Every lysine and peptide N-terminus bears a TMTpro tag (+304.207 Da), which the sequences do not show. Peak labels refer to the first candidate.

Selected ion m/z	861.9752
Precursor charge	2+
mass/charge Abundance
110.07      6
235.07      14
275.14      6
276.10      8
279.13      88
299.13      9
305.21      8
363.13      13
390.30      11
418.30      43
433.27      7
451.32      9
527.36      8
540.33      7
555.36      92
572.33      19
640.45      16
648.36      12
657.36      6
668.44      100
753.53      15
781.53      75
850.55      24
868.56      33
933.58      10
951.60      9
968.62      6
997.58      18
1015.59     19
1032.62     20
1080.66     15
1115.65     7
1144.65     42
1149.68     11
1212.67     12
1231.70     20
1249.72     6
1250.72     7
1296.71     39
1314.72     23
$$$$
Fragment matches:
ion	m/z
b3	668.44
b2	555.36
y2	279.13
b4	781.53
b1	418.30
b5	868.56
b5-18	850.55
b7^2	572.33
b6	1015.59
b6-18	997.58
a3	640.45
a4	753.53
SM(ox) internal	235.07
SM(ox)Q internal	363.13
b8-18	1212.67
a1	390.30
b6-64	951.60
a2	527.36
intact tag	305.21
M(ox)Q internal	276.10
Imm-H	110.07
b9-18^2	657.36
First choice: IHLISM(ox)QSTIPY
Posterior probability: 99%
PTMs: oxidation on M6 | Chemical formula: C72[13C]7H128N16[15N]2O22S | Theoretical neutral mass: 1721.9347 Da | Precursor error: +0.7 ppm | Cleavages seen: 8 of 11 | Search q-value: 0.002 | Cleavage: one end was not made by the enzyme | Order taken from the database: S8-I10, P11-Y12

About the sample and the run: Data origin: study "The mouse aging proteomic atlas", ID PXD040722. The sample was sourced from Mus musculus. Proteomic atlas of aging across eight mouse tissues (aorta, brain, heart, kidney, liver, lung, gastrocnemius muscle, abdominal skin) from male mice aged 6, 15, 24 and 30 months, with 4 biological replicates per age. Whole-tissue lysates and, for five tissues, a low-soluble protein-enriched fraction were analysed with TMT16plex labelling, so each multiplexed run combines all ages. Sample details: strain: C57BL/6J; genotype: wild type; mixed in run: ages 6, 15, 24 and 30 months. The digest was prepared with trypsin. The mass spectrometer was Orbitrap Fusion Lumos.